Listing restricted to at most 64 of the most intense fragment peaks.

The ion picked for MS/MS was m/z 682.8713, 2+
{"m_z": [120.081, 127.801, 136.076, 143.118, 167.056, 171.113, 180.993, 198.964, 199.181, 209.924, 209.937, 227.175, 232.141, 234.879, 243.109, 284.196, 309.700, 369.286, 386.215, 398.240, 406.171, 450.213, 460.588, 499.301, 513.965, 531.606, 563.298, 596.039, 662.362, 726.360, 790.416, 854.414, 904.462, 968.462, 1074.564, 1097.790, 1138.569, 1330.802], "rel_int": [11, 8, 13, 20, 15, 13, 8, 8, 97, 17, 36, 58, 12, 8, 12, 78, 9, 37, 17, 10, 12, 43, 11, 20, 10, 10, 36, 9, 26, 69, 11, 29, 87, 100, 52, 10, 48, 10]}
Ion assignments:
| m/z | ion |
|---|---|
| 136.08 | Y immonium |
| 143.12 | int LG-CO |
| 171.11 | int LG |
| 199.18 | a2 |
| 227.18 | b2 |
| 232.14 | y2 |
| 243.11 | int NQ |
| 284.20 | b3 |
| 386.22 | y4-CH4SO |
| 398.24 | int LGIN |
| 406.17 | int NQY |
| 450.21 | y4 |
| 499.30 | y5-CH4SO |
| 563.30 | y5 |
| 662.36 | y6-CH4SO |
| 726.36 | y6 |
| 790.42 | y7-CH4SO |
| 854.41 | y7 |
| 904.46 | y8-CH4SO |
| 968.46 | y8 |
| 1074.56 | y10-CH4SO |
| 1138.57 | y10 |
Best match: LLGINQYIAM(+15.99)GR
Est. probability: 0.99
PTMs: oxidation on M10; Chemical formula: C60H101N17O17S; Calculated monoisotopic mass: 1363.7282 Da; Error: -0.1 ppm; Share of listed intensity explained: 80%; Bond coverage: 8 of 11; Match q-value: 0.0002; Measured neutral mass: 1363.728 Da; Stretches of unproven order: A9-M10, G11-R12

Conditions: Species sampled: Candidatus Nitrosocaldus cavascurensis. Sample details: material: cell membrane fraction; medium: freshwater medium with 1 mM ammonium chloride and 1 mM pyruvate; setting: bioreactor batch culture at 68 °C, pH 7.0; extract: n-dodecyl-beta-D-maltoside solubilized membrane proteins, blue-native PAGE gel bands. The protease here was trypsin. The mass spectrometer used for acquisition was Q Exactive HF. Fragments with a clear isotope pattern were recalculated as singly charged ions.